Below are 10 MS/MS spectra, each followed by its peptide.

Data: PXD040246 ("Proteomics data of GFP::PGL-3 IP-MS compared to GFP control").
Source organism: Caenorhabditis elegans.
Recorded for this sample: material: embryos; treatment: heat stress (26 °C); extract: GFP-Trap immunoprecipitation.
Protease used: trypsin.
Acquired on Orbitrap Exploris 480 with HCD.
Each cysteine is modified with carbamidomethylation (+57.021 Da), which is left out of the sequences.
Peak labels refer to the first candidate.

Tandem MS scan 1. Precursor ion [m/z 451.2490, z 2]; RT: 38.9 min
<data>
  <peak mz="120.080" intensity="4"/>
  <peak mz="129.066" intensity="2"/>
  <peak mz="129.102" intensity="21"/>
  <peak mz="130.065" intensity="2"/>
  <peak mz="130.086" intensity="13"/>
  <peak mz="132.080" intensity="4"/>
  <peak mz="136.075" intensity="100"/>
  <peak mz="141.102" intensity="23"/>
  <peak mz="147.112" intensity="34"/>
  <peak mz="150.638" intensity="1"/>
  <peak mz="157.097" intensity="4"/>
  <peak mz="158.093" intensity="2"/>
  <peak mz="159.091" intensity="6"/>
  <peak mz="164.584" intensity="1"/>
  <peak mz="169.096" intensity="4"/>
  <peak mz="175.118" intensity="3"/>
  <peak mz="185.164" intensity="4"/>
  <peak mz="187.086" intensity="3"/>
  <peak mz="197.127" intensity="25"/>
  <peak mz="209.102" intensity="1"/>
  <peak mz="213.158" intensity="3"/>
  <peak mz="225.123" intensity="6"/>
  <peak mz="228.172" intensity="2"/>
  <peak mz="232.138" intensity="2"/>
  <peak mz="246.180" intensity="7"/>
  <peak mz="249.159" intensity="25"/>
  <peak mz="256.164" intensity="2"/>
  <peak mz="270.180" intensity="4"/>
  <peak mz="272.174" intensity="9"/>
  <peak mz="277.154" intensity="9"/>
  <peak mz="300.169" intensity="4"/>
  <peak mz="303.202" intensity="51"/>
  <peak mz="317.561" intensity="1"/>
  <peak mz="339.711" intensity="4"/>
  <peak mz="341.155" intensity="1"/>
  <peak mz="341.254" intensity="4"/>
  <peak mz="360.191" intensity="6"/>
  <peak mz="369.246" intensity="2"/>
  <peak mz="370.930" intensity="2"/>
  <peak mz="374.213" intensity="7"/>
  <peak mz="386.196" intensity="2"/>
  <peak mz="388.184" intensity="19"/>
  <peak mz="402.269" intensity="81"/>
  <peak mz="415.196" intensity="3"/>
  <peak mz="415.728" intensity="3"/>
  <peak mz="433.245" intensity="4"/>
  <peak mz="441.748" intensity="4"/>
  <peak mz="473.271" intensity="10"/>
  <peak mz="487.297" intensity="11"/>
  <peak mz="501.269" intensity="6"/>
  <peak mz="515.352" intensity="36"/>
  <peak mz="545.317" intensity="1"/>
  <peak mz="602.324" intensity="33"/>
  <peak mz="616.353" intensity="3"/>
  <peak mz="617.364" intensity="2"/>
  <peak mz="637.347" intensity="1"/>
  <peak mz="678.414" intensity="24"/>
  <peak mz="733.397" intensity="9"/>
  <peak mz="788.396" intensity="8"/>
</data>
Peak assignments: 602.324 (y6), 487.297 (y5), 272.174 (a2), 788.396 (y7), 374.213 (y4), 159.091 (W immonium), 300.169 (b2), 175.118 (y1), 415.196 (b3), 158.093 (y1-17), 232.138 (y2)
Candidate: LWDLAAGR [probable, 90%]
PTMs: none | Matched intensity: 13% | Backbone bonds with an ion: 6 of 7 | Observed mass: 900.483 Da

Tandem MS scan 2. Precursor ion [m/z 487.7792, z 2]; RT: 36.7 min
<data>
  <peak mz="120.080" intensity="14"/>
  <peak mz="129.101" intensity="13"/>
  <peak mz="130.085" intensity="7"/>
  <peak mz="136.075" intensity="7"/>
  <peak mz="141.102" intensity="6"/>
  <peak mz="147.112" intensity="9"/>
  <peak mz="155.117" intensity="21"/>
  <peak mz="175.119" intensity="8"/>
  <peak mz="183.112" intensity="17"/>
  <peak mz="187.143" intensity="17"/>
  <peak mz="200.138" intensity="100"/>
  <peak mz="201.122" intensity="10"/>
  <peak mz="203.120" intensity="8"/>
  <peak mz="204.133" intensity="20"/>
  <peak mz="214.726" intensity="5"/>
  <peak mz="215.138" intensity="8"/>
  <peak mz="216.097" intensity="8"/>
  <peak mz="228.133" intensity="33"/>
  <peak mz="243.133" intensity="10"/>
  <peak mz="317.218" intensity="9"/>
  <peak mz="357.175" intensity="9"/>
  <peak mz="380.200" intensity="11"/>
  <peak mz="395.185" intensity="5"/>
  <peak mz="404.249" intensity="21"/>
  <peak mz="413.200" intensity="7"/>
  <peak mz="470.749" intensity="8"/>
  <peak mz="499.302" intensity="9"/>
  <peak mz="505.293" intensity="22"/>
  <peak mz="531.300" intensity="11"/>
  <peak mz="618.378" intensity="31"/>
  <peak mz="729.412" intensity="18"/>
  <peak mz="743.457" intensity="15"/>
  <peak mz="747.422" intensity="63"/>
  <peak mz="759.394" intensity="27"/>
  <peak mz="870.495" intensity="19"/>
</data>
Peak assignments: 200.138 (a2), 747.422 (y7), 228.133 (b2), 618.378 (y6), 505.293 (y5), 404.249 (y4), 204.133 (y2), 729.412 (y7-18), 187.143 (internal LT-28), 183.112 (internal SL-18), 129.101 (y1-18), 243.133 (internal LE), 201.122 (internal SL), 317.218 (y3), 147.112 (y1), 357.175 (b3), 215.138 (internal LT), 130.085 (y1-17)
Candidate: NLELTSLGK [confident, 99%]
PTMs: none | Matched intensity: 69% | Backbone bonds with an ion: 7 of 8 | Observed mass: 973.544 Da

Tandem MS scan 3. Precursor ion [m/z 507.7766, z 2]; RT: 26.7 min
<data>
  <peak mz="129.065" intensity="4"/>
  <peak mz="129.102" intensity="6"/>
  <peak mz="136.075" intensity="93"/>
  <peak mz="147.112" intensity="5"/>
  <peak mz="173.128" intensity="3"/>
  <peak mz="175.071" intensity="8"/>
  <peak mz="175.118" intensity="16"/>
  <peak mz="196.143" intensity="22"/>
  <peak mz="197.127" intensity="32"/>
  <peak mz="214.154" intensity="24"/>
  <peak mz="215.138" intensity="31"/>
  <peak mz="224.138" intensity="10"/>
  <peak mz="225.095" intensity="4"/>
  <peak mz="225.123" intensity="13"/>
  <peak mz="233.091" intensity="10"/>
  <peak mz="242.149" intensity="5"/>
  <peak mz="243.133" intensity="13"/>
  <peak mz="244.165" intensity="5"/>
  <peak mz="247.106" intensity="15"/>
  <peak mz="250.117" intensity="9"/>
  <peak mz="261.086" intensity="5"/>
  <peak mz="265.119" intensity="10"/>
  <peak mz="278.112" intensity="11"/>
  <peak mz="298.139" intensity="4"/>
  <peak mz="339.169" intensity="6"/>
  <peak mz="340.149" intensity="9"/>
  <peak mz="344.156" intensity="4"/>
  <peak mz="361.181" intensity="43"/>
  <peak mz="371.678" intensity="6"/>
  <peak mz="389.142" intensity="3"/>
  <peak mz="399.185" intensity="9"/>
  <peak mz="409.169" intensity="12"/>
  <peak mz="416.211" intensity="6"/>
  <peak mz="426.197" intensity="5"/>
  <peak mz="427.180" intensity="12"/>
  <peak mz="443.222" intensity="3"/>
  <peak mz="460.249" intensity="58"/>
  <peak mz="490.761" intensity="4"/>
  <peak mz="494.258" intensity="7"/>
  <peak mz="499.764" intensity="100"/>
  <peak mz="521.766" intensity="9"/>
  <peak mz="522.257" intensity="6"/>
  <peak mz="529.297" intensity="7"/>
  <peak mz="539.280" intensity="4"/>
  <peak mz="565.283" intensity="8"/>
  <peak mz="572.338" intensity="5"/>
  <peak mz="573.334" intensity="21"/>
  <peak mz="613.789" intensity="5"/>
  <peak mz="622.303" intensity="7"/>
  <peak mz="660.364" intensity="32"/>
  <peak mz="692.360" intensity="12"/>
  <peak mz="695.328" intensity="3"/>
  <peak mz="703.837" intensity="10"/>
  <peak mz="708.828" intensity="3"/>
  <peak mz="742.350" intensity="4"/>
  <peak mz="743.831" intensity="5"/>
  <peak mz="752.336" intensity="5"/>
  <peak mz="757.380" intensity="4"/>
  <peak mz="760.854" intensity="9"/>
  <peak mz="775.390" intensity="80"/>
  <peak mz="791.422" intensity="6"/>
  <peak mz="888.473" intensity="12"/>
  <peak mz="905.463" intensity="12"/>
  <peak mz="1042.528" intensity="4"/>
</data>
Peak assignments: 129.102 (y1-18), 572.338 (y5), 147.112 (y1), 244.165 (y2), 443.222 (b4)
Candidate: EAELTLNPK [probable, 90%]
PTMs: none | Matched intensity: 3% | Backbone bonds with an ion: 3 of 8 | Observed mass: 1013.539 Da

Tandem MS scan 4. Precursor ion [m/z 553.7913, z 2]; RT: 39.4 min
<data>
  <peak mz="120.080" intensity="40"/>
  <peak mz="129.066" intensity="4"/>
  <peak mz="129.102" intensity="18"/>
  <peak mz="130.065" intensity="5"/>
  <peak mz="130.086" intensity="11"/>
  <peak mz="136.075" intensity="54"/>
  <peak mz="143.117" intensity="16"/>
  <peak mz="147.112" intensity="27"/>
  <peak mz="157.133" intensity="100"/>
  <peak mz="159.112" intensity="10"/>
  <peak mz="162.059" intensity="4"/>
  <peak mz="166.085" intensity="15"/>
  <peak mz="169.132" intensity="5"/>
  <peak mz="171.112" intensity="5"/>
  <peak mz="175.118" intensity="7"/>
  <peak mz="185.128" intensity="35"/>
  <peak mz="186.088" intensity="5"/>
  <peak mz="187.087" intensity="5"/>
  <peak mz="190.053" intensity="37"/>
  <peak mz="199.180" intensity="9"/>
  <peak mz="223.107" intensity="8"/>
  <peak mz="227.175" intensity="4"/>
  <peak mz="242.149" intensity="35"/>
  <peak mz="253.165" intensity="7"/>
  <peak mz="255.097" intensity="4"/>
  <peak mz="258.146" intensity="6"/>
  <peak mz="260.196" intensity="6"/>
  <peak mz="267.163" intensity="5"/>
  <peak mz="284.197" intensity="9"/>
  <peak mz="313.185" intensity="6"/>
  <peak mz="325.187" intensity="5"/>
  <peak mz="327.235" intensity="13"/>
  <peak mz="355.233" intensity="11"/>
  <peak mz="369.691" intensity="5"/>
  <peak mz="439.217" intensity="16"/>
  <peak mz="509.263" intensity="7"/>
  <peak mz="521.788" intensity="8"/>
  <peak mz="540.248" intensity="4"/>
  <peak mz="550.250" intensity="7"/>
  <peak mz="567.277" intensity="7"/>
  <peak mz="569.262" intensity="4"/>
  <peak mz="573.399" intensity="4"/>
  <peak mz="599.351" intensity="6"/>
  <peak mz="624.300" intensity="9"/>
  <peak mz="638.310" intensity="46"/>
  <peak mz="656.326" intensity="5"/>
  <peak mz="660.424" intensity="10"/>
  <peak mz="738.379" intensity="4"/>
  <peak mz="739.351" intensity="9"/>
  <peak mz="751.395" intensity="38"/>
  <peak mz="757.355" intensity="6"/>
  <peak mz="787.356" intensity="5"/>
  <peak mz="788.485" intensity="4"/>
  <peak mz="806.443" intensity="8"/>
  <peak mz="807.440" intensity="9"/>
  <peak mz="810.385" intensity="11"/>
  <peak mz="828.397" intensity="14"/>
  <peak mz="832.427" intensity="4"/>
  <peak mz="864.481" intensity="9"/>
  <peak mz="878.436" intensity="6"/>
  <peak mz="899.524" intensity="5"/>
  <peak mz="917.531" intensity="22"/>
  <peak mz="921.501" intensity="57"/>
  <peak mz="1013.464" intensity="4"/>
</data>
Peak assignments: 190.053 (b1), 147.112 (y1), 917.531 (y8), 129.102 (y1-18), 130.086 (y1-17), 660.424 (y6), 521.788 (p-64(2+)), 260.196 (y2), 899.524 (y8-18), 788.485 (y7), 255.097 (b2-64), 573.399 (y5), 162.059 (a1)
Candidate: (ac)-M(ox)EQSSLLLK [probable, 90%]
PTMs: acetylation on the N-terminus and oxidation on M1 | Matched intensity: 18% | Backbone bonds with an ion: 6 of 8 | Observed mass: 1105.568 Da

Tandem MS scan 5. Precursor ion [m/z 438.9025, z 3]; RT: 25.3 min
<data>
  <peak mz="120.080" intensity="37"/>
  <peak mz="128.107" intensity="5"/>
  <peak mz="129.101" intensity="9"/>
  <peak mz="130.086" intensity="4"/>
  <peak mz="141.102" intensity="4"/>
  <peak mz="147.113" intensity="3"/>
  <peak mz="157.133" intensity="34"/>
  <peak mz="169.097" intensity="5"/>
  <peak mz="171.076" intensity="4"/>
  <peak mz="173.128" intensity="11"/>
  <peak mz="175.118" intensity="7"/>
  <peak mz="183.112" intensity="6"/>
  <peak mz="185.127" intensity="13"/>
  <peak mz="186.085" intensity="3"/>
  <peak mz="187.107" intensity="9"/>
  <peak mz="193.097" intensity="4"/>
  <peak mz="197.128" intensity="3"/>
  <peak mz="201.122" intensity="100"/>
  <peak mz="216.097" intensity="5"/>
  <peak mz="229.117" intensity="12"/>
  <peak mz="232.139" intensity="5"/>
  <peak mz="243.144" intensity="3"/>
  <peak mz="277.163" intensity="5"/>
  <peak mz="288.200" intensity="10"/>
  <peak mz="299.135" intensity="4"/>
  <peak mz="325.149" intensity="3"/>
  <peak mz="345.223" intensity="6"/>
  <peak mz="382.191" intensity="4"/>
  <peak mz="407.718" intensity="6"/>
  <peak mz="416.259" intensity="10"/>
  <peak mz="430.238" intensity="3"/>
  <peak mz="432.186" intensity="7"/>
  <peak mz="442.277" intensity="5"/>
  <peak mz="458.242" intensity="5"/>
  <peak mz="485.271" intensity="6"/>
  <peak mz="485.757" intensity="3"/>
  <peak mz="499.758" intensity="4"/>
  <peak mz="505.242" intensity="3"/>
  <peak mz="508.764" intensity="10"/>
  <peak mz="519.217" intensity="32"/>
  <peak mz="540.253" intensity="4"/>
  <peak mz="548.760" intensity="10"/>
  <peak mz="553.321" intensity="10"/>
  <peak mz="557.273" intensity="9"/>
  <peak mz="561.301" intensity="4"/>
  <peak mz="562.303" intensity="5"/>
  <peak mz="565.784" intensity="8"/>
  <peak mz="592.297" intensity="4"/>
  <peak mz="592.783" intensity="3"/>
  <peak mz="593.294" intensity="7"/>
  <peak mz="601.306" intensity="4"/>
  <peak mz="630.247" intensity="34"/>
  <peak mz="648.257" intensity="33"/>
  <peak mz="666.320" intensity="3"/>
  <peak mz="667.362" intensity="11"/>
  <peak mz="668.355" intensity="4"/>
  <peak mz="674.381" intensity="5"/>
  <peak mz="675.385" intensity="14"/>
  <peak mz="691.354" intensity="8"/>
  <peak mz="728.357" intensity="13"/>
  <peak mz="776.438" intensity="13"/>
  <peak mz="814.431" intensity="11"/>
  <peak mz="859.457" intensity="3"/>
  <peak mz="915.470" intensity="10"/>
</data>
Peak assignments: 120.080 (F immonium), 157.133 (a2), 185.127 (b2), 814.431 (y7), 667.362 (y6), 915.470 (y8), 416.259 (y4), 553.321 (y5), 508.764 (y9(2+)), 557.273 (y10-17(2+)), 565.784 (y10(2+)), 175.118 (y1), 407.718 (y7(2+)), 345.223 (y3), 458.242 (y8(2+)), 232.139 (y2), 277.163 (y5(2+)), 499.758 (y9-18(2+)), 601.306 (y11(2+)), 592.297 (y11-18(2+)), 592.783 (y11-17(2+))
Candidate: LANTTFNHALGR [confident, 99%]
PTMs: none | Matched intensity: 33% | Backbone bonds with an ion: 11 of 11 | Observed mass: 1313.686 Da

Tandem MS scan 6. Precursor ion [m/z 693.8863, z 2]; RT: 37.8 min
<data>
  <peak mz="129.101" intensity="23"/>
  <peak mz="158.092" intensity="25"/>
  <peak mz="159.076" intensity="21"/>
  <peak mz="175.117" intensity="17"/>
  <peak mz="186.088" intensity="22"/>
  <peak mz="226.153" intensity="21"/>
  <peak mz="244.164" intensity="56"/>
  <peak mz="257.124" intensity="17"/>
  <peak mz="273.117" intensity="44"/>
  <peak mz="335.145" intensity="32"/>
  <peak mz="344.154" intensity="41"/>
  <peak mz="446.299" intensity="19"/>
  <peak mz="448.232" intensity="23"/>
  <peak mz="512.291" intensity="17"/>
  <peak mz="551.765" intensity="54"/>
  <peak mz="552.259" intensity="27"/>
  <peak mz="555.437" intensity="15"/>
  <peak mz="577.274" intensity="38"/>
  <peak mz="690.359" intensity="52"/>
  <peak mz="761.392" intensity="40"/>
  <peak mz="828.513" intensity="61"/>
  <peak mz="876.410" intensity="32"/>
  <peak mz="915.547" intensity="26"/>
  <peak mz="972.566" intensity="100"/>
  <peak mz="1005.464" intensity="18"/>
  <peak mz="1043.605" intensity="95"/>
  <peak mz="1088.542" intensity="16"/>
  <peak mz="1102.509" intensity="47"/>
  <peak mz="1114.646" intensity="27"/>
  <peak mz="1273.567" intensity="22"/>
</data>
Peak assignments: 972.566 (y10), 1043.605 (y11), 828.513 (y8), 273.117 (b3), 344.154 (b4), 1114.646 (y12), 915.547 (y9), 158.092 (internal AN-28), 129.101 (y1-18), 186.088 (internal AN), 159.076 (b2), 446.299 (y4), 257.124 (internal ANA)
Candidate: SANAAGSPATILSVK [confident, 99%]
PTMs: none | Matched intensity: 50% | Backbone bonds with an ion: 7 of 14 | Observed mass: 1385.758 Da

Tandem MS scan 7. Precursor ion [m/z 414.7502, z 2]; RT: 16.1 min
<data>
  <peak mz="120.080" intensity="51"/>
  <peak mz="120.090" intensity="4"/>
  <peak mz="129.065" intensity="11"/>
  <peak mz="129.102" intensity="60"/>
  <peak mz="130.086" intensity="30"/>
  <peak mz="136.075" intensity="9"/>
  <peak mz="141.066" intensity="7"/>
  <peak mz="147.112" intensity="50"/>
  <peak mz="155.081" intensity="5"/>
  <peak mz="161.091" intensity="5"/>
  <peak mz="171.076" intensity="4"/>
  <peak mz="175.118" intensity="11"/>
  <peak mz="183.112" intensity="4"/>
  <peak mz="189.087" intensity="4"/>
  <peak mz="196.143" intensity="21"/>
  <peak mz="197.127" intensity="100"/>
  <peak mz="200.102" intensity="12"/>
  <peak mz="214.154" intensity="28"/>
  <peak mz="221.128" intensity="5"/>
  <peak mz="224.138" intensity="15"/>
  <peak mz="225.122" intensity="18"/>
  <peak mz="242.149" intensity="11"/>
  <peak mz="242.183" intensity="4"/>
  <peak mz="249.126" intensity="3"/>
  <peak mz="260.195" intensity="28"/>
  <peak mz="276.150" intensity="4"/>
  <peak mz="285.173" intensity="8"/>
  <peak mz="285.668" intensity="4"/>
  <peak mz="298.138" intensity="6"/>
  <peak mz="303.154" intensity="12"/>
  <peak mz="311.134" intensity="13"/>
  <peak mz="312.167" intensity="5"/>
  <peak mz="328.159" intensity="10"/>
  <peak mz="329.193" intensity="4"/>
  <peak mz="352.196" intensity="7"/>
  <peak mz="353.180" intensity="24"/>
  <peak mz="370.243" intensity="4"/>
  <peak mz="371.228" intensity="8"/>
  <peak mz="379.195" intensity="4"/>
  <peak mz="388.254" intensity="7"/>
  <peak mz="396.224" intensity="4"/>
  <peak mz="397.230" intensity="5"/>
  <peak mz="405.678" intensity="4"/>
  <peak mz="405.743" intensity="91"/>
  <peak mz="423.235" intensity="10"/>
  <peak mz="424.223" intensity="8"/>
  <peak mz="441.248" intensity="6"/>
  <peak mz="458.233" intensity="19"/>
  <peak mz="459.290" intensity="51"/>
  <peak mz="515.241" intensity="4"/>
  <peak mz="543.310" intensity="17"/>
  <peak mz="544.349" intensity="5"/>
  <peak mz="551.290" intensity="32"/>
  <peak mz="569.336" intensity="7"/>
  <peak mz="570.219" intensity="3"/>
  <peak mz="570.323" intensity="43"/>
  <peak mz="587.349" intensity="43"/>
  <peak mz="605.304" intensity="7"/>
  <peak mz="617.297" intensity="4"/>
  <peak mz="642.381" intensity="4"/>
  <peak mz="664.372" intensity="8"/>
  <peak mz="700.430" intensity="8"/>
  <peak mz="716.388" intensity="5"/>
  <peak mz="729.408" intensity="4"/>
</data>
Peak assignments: 405.743 (p-18(2+)), 129.102 (y1-18), 147.112 (y1), 551.290 (b6-18), 130.086 (y1-17), 260.195 (y2), 311.134 (b4-17), 200.102 (b2), 242.149 (internal AGL), 328.159 (b4), 423.235 (b5-18), 371.228 (y3-17), 700.430 (y7), 664.372 (b7-18), 388.254 (y3), 242.183 (y2-18), 370.243 (y3-18)
Candidate: QAAGLQLK [confident, 99%]
PTMs: none | Matched intensity: 38% | Backbone bonds with an ion: 6 of 7 | Observed mass: 827.486 Da

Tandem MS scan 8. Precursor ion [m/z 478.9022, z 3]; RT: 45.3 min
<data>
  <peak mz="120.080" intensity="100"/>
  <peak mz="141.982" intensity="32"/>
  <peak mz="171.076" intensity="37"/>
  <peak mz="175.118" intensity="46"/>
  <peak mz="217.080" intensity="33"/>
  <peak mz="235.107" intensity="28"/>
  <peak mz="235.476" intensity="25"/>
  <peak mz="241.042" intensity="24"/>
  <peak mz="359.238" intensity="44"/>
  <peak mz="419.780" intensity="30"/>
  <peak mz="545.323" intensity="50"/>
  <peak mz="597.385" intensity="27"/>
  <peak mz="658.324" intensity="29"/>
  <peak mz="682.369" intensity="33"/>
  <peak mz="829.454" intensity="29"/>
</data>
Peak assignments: 120.080 (F immonium), 545.323 (y4), 175.118 (y1), 359.238 (y3), 217.080 (b2), 682.369 (y5), 658.324 (y10-18(2+)), 829.454 (y6)
Candidate: TDFNQFHWAIR [confident, 99%]
PTMs: none | Matched intensity: 64% | Backbone bonds with an ion: 6 of 10 | Observed mass: 1433.685 Da

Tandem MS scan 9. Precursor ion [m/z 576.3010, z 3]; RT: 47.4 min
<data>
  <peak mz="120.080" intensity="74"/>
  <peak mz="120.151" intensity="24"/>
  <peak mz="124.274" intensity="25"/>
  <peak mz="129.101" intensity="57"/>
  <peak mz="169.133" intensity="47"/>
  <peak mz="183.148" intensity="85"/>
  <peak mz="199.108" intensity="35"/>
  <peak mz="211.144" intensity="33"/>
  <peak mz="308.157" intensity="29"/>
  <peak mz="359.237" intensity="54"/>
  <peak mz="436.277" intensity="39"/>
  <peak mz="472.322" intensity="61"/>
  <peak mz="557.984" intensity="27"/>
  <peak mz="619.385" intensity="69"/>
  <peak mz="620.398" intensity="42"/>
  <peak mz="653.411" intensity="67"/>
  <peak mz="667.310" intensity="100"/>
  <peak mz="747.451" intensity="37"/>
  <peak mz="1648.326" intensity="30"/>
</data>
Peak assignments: 667.310 (b5), 183.148 (internal LP-28), 120.080 (F immonium), 619.385 (y5), 472.322 (y4), 359.237 (y3), 747.451 (y6), 199.108 (internal PT), 211.144 (internal LP)
Candidate: KM(ox)YDLPTDQFLAIR [probable, 90%]
PTMs: oxidation on M2 | Matched intensity: 59% | Backbone bonds with an ion: 5 of 13 | Observed mass: 1725.881 Da

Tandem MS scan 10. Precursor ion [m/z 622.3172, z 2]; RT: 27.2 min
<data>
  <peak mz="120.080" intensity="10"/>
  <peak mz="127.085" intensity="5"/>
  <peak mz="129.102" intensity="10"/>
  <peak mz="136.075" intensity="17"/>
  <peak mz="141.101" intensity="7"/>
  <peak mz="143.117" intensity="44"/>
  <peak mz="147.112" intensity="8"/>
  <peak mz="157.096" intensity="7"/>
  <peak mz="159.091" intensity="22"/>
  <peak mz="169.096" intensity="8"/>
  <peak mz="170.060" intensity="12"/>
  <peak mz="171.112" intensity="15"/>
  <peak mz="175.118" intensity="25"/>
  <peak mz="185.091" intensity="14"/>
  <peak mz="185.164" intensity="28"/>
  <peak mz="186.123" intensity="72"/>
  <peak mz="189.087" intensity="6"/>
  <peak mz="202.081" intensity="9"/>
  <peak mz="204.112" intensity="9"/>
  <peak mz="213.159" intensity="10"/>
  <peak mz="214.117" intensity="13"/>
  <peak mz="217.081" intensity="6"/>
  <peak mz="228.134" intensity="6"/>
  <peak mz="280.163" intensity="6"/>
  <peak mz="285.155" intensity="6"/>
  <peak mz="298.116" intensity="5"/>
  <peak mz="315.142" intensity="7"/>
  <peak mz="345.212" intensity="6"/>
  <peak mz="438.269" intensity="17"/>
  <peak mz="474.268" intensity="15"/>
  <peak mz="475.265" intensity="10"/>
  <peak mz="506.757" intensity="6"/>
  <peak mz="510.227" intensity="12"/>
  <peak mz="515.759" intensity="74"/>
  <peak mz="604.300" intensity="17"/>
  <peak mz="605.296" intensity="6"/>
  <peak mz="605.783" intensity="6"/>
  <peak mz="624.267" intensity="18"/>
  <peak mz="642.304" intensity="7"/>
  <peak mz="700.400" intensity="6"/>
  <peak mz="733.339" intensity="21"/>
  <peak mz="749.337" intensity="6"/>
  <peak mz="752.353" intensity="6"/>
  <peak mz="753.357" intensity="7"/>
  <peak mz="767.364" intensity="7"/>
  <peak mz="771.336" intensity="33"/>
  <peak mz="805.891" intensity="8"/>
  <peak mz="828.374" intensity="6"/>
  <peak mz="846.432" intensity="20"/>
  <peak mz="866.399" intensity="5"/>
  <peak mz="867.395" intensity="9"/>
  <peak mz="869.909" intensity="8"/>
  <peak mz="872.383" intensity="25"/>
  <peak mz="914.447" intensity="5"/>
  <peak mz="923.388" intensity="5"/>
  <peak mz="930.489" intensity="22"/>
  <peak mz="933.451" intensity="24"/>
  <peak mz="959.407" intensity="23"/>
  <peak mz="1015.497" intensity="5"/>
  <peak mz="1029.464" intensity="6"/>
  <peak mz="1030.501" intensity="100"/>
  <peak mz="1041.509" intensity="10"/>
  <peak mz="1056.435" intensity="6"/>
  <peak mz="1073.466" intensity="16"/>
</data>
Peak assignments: 1030.501 (y9), 515.759 (y9(2+)), 186.123 (a2), 175.118 (y1), 933.451 (y8), 733.339 (y6), 846.432 (y7), 604.300 (y5), 214.117 (b2), 642.304 (internal PSLESQ), 506.757 (y9-18(2+))
Candidate: NVPSLESQVDR [confident, 99%]
PTMs: none | Matched intensity: 39% | Backbone bonds with an ion: 6 of 10 | Observed mass: 1242.620 Da